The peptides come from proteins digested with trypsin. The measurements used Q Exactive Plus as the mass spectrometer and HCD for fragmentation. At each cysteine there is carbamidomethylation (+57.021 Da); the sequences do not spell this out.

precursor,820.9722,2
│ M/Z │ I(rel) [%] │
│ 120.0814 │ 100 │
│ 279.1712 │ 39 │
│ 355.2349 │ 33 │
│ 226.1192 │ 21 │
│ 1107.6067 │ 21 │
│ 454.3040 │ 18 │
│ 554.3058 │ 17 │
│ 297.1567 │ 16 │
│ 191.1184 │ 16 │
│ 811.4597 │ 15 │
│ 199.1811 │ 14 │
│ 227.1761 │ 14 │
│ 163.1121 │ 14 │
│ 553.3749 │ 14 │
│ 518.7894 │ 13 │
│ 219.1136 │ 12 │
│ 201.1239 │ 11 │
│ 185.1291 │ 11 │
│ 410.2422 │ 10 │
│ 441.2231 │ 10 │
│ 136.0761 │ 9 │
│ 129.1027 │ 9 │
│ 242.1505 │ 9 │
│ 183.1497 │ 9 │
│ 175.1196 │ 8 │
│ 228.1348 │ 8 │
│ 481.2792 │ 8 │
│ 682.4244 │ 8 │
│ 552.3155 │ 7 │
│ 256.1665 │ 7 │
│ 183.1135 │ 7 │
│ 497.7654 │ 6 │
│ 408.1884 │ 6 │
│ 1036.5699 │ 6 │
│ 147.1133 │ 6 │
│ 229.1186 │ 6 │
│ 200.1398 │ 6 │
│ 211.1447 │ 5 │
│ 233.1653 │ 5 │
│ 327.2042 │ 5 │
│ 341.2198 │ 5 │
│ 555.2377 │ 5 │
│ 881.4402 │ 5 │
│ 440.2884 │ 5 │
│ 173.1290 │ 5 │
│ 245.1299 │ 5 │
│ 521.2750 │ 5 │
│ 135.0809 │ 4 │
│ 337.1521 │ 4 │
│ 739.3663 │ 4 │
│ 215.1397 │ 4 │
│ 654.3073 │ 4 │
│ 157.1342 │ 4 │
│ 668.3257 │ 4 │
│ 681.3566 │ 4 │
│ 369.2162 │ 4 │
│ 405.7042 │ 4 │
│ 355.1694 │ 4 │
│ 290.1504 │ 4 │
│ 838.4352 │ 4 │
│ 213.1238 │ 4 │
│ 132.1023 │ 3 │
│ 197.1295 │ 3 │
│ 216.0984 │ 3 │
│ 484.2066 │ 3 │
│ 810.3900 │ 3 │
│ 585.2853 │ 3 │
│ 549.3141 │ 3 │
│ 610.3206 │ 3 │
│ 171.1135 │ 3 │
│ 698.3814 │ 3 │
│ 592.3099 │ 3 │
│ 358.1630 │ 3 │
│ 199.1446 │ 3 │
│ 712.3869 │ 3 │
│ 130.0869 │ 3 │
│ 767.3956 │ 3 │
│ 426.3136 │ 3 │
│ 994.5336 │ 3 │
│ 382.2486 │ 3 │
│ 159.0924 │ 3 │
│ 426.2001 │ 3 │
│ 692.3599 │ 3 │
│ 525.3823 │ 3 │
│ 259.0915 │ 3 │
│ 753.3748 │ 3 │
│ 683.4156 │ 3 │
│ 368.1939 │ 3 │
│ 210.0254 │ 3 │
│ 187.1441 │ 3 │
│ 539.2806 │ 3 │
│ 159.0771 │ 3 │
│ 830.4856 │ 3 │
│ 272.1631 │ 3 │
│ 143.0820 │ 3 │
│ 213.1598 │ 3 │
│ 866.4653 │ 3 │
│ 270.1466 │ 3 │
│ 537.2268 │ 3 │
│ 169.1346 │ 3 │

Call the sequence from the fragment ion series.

In neutral form, the 2+ precursor at m/z 820.9722 has a mass of 1639.930 Da.

y ions, from the C-terminus, starting at water plus a proton (19.018):
y1 132.1023: +113.0845 = L/I
y2 279.1712: +147.0689 = F
y(n) 830.4856: +551.3144 = a stretch that the mass alone does not identify
Subtracting the last y ion from MH+: 810.45 = a stretch that the mass alone does not identify

The b series is read from the N-terminus and starts from a proton (1.007):
b2 227.1761: +226.1688 = tentatively L/I + L/I
b3 355.2349: +128.0588 = Q
b4 454.3040: +99.0691 = V
b5 553.3749: +99.0709 = V
b7 811.4597: +258.0848 = tentatively E + E
b9 1036.5699: +225.1102 = a mass that would fit P + Q
b10 1107.6067: +71.0368 = A

b 1107.6067 plus y 279.1712 differs from the neutral mass plus two protons by 255.17 = a mass that would fit R + V

Result: (226.1688 Da)QVV(258.0848 Da)(225.1102 Da)A(255.17 Da)FL, incomplete where a mass is shown. Any L could be I.

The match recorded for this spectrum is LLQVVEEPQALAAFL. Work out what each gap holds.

LL weighs 226.168, for the gap of 226.1688.
EE weighs 258.085, for the gap of 258.0848.
PQ weighs 225.111, for the gap of 225.1102.
LAA weighs 255.158, for the gap of 255.17.
The peptide's calculated mass is 1639.919 Da.

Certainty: very high, 99%
Peak assignments: 120.08 imm. F, 132.10 y1, 199.18 a2, 227.18 b2, 256.17 int ALA, 279.17 y2, 290.15 int AAF, 297.16 int PQA, 327.20 int QVV, 341.22 int LQV, 355.23 b3, 358.16 int VEE, 410.24 int PQAL, 426.20 int EPQA, 440.29 int LQVV, 454.30 b4, 481.28 int PQALA, 484.21 int EEPQ, 552.32 int PQALAA, 553.37 b5, 811.46 b7, 830.49 y8, 1036.57 b9, 1107.61 b10